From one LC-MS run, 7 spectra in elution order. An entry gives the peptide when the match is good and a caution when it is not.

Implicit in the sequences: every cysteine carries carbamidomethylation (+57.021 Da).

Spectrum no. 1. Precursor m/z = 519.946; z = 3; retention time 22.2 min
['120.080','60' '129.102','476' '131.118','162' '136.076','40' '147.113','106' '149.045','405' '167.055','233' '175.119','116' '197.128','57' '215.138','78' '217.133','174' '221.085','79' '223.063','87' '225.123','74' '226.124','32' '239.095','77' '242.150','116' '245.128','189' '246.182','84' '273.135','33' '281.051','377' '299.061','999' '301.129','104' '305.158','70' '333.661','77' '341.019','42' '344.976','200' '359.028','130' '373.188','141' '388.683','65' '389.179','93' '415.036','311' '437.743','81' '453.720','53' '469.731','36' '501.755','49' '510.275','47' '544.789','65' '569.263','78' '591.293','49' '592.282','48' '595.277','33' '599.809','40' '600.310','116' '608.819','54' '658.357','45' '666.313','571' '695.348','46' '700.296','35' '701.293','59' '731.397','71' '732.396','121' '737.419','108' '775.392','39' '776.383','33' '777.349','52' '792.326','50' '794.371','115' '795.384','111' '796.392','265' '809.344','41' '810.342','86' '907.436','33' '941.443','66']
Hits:
#1 ELVQANKENLNSAK (90%)
Molecular formula: C65H112N20O24 | Bonds covered: 5 of 13
Fragment annotation:
147.113,y1
775.392,y7
544.789,y10^2
608.819,y11^2
658.357,y12^2
129.102,y1-H2O
599.809,y11-H2O^2
600.310,y11-NH3^2
225.123,b2-H2O
215.138,a2

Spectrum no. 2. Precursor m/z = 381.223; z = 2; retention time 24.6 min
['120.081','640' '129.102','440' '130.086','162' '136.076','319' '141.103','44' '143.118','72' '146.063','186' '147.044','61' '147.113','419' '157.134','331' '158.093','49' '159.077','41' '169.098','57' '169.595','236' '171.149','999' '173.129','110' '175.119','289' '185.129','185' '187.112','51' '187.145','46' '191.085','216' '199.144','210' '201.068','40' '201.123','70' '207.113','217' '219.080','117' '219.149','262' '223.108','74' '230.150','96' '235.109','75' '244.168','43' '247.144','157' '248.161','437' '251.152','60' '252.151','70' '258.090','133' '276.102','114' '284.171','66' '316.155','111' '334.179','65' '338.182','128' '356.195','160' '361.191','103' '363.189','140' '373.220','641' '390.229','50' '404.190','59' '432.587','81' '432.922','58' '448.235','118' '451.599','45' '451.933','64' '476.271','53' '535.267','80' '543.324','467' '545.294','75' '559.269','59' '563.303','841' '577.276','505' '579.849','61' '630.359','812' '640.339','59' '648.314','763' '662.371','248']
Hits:
#1 VVSLDTK (99%)
Molecular formula: C33H60N8O12 | Bonds covered: 6 of 6
Fragment annotation:
147.113,y1
248.161,y2
363.189,y3
476.271,y4
563.303,y5
662.371,y6
199.144,b2
129.102,y1-H2O
130.086,y1-NH3
230.150,y2-H2O
545.294,y5-H2O
171.149,a2

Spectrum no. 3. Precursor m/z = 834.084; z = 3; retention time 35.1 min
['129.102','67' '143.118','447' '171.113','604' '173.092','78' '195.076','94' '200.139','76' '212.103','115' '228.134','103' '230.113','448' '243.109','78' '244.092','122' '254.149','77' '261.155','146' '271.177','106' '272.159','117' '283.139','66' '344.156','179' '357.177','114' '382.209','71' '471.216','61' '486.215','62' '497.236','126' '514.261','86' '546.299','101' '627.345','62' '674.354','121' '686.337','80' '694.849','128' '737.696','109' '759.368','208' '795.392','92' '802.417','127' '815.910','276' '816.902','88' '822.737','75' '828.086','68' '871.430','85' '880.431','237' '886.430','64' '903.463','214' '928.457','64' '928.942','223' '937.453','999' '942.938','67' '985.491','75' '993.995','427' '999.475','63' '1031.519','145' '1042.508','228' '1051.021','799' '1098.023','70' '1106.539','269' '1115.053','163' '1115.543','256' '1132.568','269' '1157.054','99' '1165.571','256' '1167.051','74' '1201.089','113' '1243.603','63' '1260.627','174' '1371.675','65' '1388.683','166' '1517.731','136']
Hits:
#1 VATQNINELEQQTQTQQRENK (99%)
Molecular formula: C101H170N34O40 | Bonds covered: 18 of 20
Fragment annotation:
261.155,y2
546.299,y4
674.354,y5
802.417,y6
903.463,y7
1031.519,y8
1132.568,y9
1260.627,y10
1388.683,y11
694.849,y11^2
1517.731,y12
759.368,y12^2
815.910,y13^2
880.431,y14^2
937.453,y15^2
993.995,y16^2
1051.021,y17^2
1115.053,y18^2
1165.571,y19^2
1201.089,y20^2
171.113,b2
272.159,b3
514.261,b5
627.345,b6
129.102,y1-H2O
886.430,y7-NH3
1115.543,y9-NH3
1243.603,y10-NH3
686.337,y11-NH3^2
871.430,y14-H2O^2
928.457,y15-H2O^2
928.942,y15-NH3^2
985.491,y16-NH3^2
1042.508,y17-NH3^2
1106.539,y18-NH3^2
1157.054,y19-NH3^2
254.149,b3-H2O
382.209,b4-H2O
497.236,b5-NH3
143.118,a2
828.086,prec-H2O^3
173.092,int. AT
200.139,int. NI-CO
212.103,int. TQ-H2O
228.134,int. NI
230.113,int. TQ
243.109,int. QN
244.092,int. NE
344.156,int. TQN
357.177,int. INE
471.216,int. NINE
486.215,int. NELE

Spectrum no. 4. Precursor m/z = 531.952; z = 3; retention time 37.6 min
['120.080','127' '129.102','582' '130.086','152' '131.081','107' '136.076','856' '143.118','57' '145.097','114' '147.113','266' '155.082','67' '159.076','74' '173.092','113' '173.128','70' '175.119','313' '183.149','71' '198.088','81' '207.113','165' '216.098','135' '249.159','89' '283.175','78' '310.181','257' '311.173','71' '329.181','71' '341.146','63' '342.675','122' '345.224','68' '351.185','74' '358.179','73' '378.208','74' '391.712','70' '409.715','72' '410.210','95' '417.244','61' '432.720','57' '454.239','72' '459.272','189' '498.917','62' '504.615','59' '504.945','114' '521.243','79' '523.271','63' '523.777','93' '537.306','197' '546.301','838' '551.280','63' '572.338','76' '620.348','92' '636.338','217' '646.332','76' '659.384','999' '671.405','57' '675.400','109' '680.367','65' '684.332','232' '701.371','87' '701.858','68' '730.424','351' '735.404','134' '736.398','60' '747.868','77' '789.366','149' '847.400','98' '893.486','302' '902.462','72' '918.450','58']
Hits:
#1 QSKPIM[Oxidation]YALSNAVR (99%)
Molecular formula: C69H116N20O21S | Bonds covered: 8 of 13
Fragment annotation:
175.119,y1
345.224,y3
459.272,y4
546.301,y5
659.384,y6
730.424,y7
893.486,y8
216.098,b2
701.371,b6
351.185,b6^2
432.720,b7^2
198.088,b2-H2O
537.306,b5-NH3
684.332,b6-NH3
342.675,b6-NH3^2
847.400,b7-NH3
918.450,b8-NH3
701.858,b13-NH3^2
358.179,int. PIM[Oxidation]
521.243,int. PIM[Oxidation]Y
136.076,Imm-Y

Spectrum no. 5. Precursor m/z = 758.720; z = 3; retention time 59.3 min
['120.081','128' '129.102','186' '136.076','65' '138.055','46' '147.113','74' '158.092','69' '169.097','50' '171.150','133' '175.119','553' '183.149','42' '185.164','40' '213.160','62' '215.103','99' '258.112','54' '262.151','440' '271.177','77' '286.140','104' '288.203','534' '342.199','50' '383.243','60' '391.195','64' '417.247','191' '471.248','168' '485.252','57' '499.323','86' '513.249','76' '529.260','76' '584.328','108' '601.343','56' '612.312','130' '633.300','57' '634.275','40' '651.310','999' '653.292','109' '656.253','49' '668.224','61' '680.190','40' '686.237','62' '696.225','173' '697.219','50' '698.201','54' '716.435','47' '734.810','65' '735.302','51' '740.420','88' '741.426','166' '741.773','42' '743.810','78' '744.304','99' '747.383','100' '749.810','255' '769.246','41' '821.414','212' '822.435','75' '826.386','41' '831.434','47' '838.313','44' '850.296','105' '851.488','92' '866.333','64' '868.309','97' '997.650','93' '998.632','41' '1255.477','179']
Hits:
#1 VVGNM[Oxidation]GDAMEAADPAIKNTLLK (30%)
#2 VVGNMGDAM[Oxidation]EAADPAIKNTLLK (25%)
#3 something else (45%)
Fragment annotation for the first candidate:
147.113,y1
997.650,y9
499.323,y9^2
129.102,y1-H2O
171.150,a2

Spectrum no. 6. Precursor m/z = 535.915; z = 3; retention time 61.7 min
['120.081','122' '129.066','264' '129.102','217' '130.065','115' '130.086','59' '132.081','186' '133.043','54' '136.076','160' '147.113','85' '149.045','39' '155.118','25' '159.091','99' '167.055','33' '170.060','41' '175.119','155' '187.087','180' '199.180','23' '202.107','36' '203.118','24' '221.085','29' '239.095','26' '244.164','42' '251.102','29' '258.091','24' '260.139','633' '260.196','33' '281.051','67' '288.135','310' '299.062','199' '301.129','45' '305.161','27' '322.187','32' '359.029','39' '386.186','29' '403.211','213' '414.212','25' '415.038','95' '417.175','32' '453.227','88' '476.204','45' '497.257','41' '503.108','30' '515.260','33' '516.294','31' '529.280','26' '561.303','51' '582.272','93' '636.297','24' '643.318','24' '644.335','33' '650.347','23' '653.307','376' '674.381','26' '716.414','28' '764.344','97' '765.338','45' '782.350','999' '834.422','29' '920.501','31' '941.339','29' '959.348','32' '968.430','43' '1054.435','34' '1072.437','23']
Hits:
#1 ECCVHGFSLIPMR (90%)
Molecular formula: C68H108N20O19S3 | Bonds covered: 6 of 12
Fragment annotation:
175.119,y1
403.211,y3
202.107,y3^2
516.294,y4
716.414,y6
920.501,y8
529.280,y9^2
386.186,y3-NH3
959.348,b8-H2O
1072.437,b9-H2O
120.081,Imm-F
133.043,Imm-C(cam)
Apparently also in the isolation window: TWEAEMFR/2 at m/z 535.24, with b2 288.135, y2 322.187, b3 417.175, y3 453.227, y4 582.272, y5 653.307, y6 782.350, y7 968.430

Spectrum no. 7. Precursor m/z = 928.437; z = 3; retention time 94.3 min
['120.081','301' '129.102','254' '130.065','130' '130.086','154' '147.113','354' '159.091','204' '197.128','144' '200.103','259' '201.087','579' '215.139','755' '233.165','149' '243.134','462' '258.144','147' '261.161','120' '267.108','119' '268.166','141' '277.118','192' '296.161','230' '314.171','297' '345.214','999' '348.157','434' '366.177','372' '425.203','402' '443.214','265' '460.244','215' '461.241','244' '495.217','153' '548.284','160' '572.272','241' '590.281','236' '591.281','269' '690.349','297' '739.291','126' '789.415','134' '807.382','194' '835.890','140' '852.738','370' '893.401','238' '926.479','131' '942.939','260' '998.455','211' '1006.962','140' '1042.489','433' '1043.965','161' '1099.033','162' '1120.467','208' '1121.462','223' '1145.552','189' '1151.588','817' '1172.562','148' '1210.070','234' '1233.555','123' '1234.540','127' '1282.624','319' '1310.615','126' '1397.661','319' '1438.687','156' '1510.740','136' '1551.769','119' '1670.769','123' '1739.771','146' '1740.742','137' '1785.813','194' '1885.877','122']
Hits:
#1 DLHEEDYFALIQFDDRIDSWQK (90%)
Molecular formula: C126H179N31O41 | Bonds covered: 7 of 21
Fragment annotation:
147.113,y1
548.284,y4
366.177,b3
495.217,b4
739.291,b6
1120.467,b9
1233.555,b10
129.102,y1-H2O
130.086,y1-NH3
258.144,y2-NH3
120.081,Imm-F
159.091,Imm-W
1121.462,b9 M+1

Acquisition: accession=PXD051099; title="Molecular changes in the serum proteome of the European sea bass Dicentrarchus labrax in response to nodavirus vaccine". Sample from Dicentrarchus labrax. Recorded for this sample: material: blood serum. Protease for the digest: trypsin. Instrument: Orbitrap Exploris 480.